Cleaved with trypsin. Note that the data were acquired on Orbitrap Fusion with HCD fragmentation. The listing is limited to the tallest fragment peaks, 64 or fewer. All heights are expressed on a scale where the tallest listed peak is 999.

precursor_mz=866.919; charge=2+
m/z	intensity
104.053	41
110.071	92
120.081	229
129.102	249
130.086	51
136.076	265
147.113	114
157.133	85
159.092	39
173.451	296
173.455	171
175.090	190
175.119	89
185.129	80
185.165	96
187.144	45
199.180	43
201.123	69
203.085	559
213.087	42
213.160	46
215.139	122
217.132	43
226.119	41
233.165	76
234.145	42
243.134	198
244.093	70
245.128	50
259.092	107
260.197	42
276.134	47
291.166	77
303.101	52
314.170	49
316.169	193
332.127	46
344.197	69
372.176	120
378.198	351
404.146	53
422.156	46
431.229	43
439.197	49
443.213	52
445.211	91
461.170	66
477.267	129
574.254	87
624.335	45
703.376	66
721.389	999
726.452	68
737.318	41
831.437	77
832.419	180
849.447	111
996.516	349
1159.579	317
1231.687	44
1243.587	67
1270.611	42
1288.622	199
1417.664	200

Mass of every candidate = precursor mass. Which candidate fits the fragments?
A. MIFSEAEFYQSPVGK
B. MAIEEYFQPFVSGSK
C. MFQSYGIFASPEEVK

Answer: B
Number of matched b and y ions: 2 for A, 17 for B and 1 for C.

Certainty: 99%
Peak labels: y1 (147.113), y2 (234.145), y3 (291.166), y4 (378.198), y5 (477.267), y6 (624.335), y7 (721.389), y8 (849.447), y9 (996.516), y10 (1159.579), y11 (1288.622), y12 (1417.664), b2 (203.085), b3 (316.169), b4 (445.211), b5 (574.254), b6 (737.318), y1-H2O (129.102), y1-NH3 (130.086), y7-H2O (703.376), y8-H2O (831.437), y8-NH3 (832.419), y11-H2O (1270.611), a2 (175.090), internal AI-CO (157.133), internal AI (185.129), internal IE-CO (215.139), internal PF-CO (217.132), internal QP (226.119), internal IE (243.134), internal PF (245.128), internal EE (259.092), internal FQ (276.134), internal AIE (314.170), internal PFV (344.197), internal IEE (372.176), internal EEY-H2O (404.146), internal EEY (422.156), internal PFVS (431.229), internal YFQ (439.197), internal AIEE (443.213), immonium M (104.053), immonium F (120.081), immonium Y (136.076)